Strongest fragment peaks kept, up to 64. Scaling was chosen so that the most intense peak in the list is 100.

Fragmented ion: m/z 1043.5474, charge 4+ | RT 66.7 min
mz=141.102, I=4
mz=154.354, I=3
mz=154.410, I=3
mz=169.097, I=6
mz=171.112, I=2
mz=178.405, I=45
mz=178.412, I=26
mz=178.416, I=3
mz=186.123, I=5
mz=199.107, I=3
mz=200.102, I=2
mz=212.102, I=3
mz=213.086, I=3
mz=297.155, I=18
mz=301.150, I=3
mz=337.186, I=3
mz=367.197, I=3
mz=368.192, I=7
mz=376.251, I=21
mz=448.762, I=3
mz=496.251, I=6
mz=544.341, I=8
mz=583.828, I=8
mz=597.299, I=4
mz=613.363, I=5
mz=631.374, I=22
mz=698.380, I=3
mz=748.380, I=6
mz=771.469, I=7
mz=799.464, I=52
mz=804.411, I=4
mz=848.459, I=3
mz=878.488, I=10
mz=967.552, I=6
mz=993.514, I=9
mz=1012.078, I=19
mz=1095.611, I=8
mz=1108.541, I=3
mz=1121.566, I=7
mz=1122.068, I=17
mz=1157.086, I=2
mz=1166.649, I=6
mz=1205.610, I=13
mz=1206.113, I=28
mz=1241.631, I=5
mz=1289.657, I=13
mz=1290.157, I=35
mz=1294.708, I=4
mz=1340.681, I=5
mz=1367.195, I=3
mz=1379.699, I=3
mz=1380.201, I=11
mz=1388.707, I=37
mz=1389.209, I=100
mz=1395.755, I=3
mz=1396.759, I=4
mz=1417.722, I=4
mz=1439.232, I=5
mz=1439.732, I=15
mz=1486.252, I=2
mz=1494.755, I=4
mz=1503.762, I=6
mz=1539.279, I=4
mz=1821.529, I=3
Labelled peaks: 878.49 is y6, 993.51 is y7 +D, 1108.54 is y8 +D, 1121.57 is y19 2+, 1157.09 is y20 2+ +A, 1205.61 is y21 2+ +P, 1289.66 is y23 2+ +PA, 1388.71 is y25 2+ +PT, 1439.23 is y26 2+ +T, 376.25 is b1 +[+304.2071]-A, 544.34 is b3 +PA, 631.37 is b4 +S, 799.46 is b6 +PA, 967.55 is b8 +PA, 1095.61 is b9 +Q, 1166.65 is b10 +A, 1294.71 is b11 +Q, 1395.76 is b12 +T, 748.38 is y5-NH3, 1379.70 is y25-H2O 2+, 1380.20 is y25-NH3 2+, 1494.76 is y27-NH3 2+, 613.36 is b4-H2O, 771.47 is a6, 297.16 is int PAQ, 301.15 is int AQT, 337.19 is int PAPA, 367.20 is int PTPA, 368.19 is int APAQ, 496.25 is int PAQAQ, 597.30 is int PAQAQT, 1122.07 is y19 2+ isotope, 1206.11 is y21 2+ isotope, 1290.16 is y23 2+ isotope, 1389.21 is y25 2+ isotope, 1396.76 is b12 isotope, 1439.73 is y26 2+ isotope
Shortlist: {"[+304.2071]-APASPAPAQAQTPTPAPAPASSQAPLRPEDDILYQWR": "90%"}
Chemical formula: C180[13C]7H289N49[15N]2O57
Precursor error: +3.5 ppm
Explained intensity: 74%
Protein: Proline and serine-rich protein 3 (PROSER3, Q2NL68)
Organism: Homo sapiens
Observed mass: 4170.160 Da
Order not fixed by the main ion series: P2-A3, P5-A6, P7-A8, P13-T14, P15-A16, P19-E29, I32-R37

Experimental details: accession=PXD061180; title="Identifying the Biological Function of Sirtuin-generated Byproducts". In terms of species, the sample is from Homo sapiens. Sample details: strain: HCT116; material: cell lysate; extract: soluble fraction after 48-58 °C heat gradient; multiplexed treatments: water control, O-acetyl-ADP-ribose, ADP-ribose, nicotinamide, NAD, AMP (1 mM each). Proteins were cut into peptides with trypsin. Instrument = Orbitrap Fusion Lumos; fragmentation = HCD.